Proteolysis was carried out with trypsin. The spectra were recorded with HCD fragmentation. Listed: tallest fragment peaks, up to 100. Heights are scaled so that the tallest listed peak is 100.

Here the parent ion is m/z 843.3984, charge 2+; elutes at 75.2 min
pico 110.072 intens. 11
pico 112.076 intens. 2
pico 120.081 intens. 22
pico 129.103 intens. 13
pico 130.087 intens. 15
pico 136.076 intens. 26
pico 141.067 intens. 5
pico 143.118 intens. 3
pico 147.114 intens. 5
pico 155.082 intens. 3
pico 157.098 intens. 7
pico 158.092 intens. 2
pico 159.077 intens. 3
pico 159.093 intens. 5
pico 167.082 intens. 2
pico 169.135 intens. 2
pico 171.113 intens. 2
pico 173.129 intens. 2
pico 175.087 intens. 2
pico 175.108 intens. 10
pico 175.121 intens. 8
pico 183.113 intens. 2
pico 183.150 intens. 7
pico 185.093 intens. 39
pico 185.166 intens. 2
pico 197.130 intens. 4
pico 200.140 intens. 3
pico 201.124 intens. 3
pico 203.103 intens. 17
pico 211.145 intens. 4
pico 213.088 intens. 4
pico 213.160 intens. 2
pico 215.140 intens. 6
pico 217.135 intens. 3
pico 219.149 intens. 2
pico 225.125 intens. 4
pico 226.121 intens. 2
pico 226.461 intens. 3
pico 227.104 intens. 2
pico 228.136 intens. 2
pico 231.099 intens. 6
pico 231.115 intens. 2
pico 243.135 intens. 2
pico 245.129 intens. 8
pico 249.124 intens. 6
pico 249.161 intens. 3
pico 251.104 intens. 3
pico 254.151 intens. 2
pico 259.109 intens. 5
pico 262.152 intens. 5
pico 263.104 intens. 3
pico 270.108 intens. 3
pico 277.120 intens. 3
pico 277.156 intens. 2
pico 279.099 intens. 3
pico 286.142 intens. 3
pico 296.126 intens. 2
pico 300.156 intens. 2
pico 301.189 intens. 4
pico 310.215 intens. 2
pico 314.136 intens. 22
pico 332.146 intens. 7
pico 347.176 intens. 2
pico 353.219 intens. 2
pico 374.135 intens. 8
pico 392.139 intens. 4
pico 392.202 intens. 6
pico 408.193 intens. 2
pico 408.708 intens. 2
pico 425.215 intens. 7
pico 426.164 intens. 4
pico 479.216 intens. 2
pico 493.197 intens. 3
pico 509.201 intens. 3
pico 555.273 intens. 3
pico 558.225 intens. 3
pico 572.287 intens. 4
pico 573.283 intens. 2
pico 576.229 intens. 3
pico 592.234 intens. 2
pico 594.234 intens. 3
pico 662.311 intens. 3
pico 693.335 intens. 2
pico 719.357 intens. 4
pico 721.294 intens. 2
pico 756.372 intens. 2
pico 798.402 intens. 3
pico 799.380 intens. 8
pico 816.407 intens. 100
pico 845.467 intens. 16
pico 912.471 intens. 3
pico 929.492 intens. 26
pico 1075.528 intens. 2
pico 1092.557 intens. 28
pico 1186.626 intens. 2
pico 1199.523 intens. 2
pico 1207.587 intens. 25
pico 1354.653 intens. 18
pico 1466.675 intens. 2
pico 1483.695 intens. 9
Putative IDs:
* TTEFDYLPFFYSR (very strong, 99%)
PTMs: none
Formula: C82H108N16O23
Calculated monoisotopic mass: 1684.7773 Da
Mass error: +2.9 ppm
Bond coverage: 11 of 12
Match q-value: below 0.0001
Neutral mass: 1684.782 Da
Residues the ladder does not order: none
Annotated peaks:
mz,ion
816.41,y(6)
185.09,b(2)-H2O
1092.56,y(8)
929.49,y(7)
136.08,immonium Y
1207.59,y(9)
120.08,immonium F
314.14,b(3)-H2O
1354.65,y(10)
203.10,b(2)
175.11,a(2)
1483.70,y(11)
799.38,y(6)-NH3
175.12,y(1)
245.13,y(2)-NH3
183.15,internal LP-CO
332.15,b(3)
425.22,y(3)
392.20,internal PFF
231.10,internal TE
249.12,internal EF-CO
262.15,y(2)
259.11,internal EF-H2O
211.15,internal LP
572.29,y(4)
719.36,y(5)
213.09,internal TE-H2O
277.12,internal EF
263.10,internal FD
279.10,internal DY
576.23,b(5)-H2O
493.20,internal TEFD
798.40,y(6)-H2O
251.10,internal YS
912.47,y(7)-NH3
249.16,internal YL-CO
408.19,y(3)-NH3
1466.68,y(11)-NH3
277.16,internal YL
1075.53,y(8)-NH3
408.71,y(6)²⁺
158.09,y(1)-NH3
479.22,b(4)